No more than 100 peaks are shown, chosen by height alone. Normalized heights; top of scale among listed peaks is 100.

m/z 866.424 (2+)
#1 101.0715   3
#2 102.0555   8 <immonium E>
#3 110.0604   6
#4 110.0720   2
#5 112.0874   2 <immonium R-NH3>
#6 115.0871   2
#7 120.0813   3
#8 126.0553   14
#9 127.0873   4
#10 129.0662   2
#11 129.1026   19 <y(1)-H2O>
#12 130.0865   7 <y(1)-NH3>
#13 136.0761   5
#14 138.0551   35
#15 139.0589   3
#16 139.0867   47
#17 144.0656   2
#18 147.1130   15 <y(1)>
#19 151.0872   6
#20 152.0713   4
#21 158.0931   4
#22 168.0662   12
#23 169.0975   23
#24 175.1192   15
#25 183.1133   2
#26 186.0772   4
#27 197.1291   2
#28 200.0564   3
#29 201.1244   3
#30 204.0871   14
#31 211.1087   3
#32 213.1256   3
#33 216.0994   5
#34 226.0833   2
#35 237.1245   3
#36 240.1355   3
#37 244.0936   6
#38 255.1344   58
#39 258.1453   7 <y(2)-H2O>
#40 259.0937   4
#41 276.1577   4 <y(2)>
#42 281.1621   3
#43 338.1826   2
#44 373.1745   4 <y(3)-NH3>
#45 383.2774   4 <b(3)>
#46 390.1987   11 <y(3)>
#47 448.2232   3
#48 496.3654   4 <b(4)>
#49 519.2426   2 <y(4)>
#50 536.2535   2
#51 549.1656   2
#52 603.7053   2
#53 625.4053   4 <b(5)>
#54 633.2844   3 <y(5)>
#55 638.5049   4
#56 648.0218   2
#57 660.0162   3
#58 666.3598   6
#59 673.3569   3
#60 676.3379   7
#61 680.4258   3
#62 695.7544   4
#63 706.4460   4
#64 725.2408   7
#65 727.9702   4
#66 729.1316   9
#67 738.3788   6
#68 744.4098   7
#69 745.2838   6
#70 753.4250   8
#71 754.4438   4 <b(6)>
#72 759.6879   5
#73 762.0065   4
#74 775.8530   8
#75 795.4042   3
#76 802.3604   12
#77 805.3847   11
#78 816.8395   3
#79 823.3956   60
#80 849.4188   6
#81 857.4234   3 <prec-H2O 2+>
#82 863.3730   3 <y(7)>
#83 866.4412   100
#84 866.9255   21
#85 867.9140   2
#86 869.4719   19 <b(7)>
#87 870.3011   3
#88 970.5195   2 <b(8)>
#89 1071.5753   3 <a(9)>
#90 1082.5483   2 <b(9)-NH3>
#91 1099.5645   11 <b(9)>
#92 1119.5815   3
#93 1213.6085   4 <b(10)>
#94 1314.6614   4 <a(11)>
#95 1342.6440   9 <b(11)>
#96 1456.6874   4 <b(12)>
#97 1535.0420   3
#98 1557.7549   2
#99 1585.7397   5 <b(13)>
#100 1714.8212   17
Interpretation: RLIIEEDTENENEK
Conf.: secure
Other possibilities: none
Modifications: none; Formula: C71H118N20O30; Monoisotopic mass: 1730.8323 Da; Share of listed intensity explained: 20%; Backbone bonds with an ion: 11 of 13; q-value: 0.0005; Protein match: Nucleosome-remodeling factor subunit BPTF (BPTF, Q12830); Protein positions: 476-489; Taxon: Homo sapiens; Stretches of unproven order: R1-I3

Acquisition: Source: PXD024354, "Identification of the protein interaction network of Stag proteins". The sample was sourced from Homo sapiens. Experimental condition: strain: HCT116 RAD21-mAID-mClover OsTIR1; material: chromatin-bound protein immunoprecipitate. Digestion protease: trypsin. Instrument of acquisition: Q Exactive. Charge deconvolution was applied to those fragments whose charge was readable.